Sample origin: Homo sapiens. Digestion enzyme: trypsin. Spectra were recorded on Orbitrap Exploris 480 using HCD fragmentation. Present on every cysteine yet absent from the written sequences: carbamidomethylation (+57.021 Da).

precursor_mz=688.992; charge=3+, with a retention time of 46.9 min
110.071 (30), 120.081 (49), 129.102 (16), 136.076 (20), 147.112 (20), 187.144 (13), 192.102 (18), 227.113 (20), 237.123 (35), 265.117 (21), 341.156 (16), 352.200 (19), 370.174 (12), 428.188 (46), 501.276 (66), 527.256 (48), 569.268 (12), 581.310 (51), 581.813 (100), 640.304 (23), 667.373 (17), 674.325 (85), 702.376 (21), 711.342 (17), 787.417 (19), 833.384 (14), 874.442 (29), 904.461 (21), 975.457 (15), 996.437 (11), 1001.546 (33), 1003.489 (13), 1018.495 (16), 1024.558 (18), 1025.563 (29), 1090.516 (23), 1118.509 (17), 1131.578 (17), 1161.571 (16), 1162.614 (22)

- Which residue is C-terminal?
  The residue is alanine (A).

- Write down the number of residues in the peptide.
  The peptide is 21 residues long.

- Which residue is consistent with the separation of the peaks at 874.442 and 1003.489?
  The observed gap, 129.047, agrees with the residue mass of glutamate (E), 129.043.

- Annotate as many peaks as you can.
  110.071 [H immonium]; 120.081 [F immonium]; 136.076 [Y immonium]; 227.113 [y_2]; 237.123 [a_2]; 265.117 [b_2]; 341.156 [y_3]; 370.174 [int. PSGQ]; 428.188 [y_4]; 527.256 [y_5]; 674.325 [y_6]; 787.417 [y_7]; 833.384 [b_9]; 874.442 [y_8]; 975.457 [b_11]; 1003.489 [y_9]; 1090.516 [y_10]

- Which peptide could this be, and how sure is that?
  - YTPSGQAGAAASESLFVSNHA (confidence 0.99)

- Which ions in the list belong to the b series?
  b2, b9 and b11.